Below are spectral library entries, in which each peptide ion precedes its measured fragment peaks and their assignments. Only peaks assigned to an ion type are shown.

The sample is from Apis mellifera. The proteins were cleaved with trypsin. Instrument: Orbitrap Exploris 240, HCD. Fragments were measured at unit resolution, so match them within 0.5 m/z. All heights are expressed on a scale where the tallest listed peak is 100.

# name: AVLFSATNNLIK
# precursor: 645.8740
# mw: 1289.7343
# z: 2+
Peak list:
120.2,100 [imm. F]
129.2,29 [y1-H2O]
130.1,34 [y1-NH3]
143.2,64 [a2]
147.3,38 [y1]
171.2,76 [b2]
243.3,15 [y2-NH3]
260.2,17 [y2]
284.3,38 [b3]
601.3,20 [y5]
702.4,14 [y6]
773.6,17 [y7]
860.6,47 [y8]
861.6,23 [y8 isotope]
1007.7,27 [y9]
1008.7,13 [y9 isotope]
ID confidence: 0.99